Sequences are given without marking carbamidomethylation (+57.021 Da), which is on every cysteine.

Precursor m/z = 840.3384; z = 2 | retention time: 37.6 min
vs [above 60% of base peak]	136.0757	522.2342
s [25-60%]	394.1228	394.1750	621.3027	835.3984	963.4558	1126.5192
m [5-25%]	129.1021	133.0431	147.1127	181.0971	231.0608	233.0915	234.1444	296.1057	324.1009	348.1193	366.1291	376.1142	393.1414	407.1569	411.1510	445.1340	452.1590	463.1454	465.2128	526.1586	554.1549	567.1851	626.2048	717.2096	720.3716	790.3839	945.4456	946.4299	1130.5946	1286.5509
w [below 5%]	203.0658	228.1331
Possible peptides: {"DDYCYQDVVGACSK": 0.99}
Calculated mass: 1678.6603 Da | Precursor error: +1.1 ppm | Matched intensity: 86% | Cleavages seen: 12 of 13 | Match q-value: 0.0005 | Protein match: Ferritin (PSYICH_LOCUS2826, A0A9P0CJ53) | Residues: 17-30 | Protein's organism: Psylliodes chrysocephalus | Neutral mass: 1678.662 Da | Stretches of unproven order: none
Peak labels:
m/z 147.1127: y1+
m/z 234.1444: y2+
m/z 394.1750: y3+
m/z 465.2128: y4+
m/z 522.2342: y5+
m/z 621.3027: y6+
m/z 720.3716: y7+
m/z 835.3984: y8+
m/z 963.4558: y9+
m/z 1126.5192: y10+
m/z 1286.5509: y11+
m/z 231.0608: b2+
m/z 394.1228: b3+
m/z 554.1549: b4+
m/z 129.1021: y1-H2O+
m/z 945.4456: y9-H2O+
m/z 946.4299: y9-NH3+
m/z 376.1142: b3-H2O+
m/z 203.0658: a2+
m/z 366.1291: a3+
m/z 526.1586: a4+
m/z 228.1331: int(VGA)
m/z 296.1057: int(YC-CO)
m/z 324.1009: int(YC)
m/z 407.1569: int(YQD)
m/z 452.1590: int(CYQ)
m/z 567.1851: int(CYQD)
m/z 133.0431: immonium C(cam)
m/z 136.0757: immonium Y

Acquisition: The specimen is from Psylliodes chrysocephalus. Recorded for this sample: material: whole body, adult females (pool of 4). The protein sample was treated with trypsin for digestion. Fragmentation was carried out by HCD, with Q Exactive as the instrument.